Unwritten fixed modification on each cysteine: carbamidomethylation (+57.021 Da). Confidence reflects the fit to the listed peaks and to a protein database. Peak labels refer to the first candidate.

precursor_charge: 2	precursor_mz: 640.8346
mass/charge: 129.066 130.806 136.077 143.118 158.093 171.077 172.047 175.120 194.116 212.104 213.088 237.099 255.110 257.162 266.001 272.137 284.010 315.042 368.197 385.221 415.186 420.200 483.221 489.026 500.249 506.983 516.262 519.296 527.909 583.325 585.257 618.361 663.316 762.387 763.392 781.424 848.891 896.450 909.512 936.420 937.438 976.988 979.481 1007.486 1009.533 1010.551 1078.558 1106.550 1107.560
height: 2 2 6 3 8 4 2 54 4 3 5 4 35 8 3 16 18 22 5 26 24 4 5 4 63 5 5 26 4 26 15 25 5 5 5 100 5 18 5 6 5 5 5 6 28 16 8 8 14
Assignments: y(1) 175.120, y(5) 519.296, y(6) 618.361, y(7) 781.424, y(8) 896.450, y(9) 1009.533, y(10)++ 583.325, b(2) 272.137, b(3) 385.221, b(4) 500.249, b(5) 663.316, b(6) 762.387, b(9) 1007.486, b(10) 1106.550, y(1)-NH3 158.093, y(2)-NH3 257.162, b(2)-NH3 255.110, b(3)-NH3 368.197, b(4)-NH3 483.221, a(10) 1078.558, immonium Y 136.077
Peptide call: N(deam)RIDYVSSAVR - high
Theoretical neutral mass: 1279.6521 Da | Matched intensity: 71% | Source protein: GTP-binding protein 8 (GTPBP8, Q8N3Z3) | Protein's organism: Homo sapiens | Neutral mass: 1279.655 Da | Order not fixed by the main ion series: S7-A9

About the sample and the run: This sample is of Homo sapiens origin. Enzyme: trypsin. The fragments were produced by HCD.